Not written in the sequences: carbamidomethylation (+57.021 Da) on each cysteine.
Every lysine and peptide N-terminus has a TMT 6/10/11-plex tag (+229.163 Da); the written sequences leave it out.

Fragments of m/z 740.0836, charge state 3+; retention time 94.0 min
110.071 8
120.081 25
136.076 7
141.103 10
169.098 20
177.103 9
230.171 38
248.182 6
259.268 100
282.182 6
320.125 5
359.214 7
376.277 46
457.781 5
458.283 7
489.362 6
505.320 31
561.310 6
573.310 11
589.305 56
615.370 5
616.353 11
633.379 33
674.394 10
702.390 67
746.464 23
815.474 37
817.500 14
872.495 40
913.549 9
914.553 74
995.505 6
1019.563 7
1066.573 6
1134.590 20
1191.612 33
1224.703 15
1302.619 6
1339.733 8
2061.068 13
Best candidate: ETEIIGFDGIPALQEK
Certainty: confident
PTMs: only the fixed ones | Chemical formula: C95[13C]8H166N20[15N]2O31 | Share of listed intensity explained: 74% | Bonds covered: 14 of 15 | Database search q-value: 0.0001 | Organism: Bacillus subtilis | Neutral mass: 2217.229 Da
Peak labels: 376.277 is y1; 505.320 is y2; 633.379 is y3; 746.464 is y4; 817.500 is y5; 914.553 is y6; 457.781 is y6(2+); 359.214 is b1; 589.305 is b3; 702.390 is b4; 815.474 is b5; 872.495 is b6; 1019.563 is b7; 1134.590 is b8; 1191.612 is b9; 615.370 is y3-18; 616.353 is y3-17; 561.310 is a3; 674.394 is a4; 141.103 is int PA-28; 169.098 is int PA; 282.182 is int IPA; 320.125 is int GFD; 120.081 is imm F; 230.171 is whole tag

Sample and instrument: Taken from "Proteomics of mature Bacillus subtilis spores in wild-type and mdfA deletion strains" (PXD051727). The sample material stems from Bacillus subtilis PY79. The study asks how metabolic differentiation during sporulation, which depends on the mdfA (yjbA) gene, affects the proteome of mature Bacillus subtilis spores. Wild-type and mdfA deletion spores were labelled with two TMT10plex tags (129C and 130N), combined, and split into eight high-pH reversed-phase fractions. Recorded for this sample: strain: PY79; material: mature spores; extract: high pH reversed-phase peptide fraction; fraction: 3. Cleaved with trypsin. Tandem mass spectra were obtained on Orbitrap Fusion.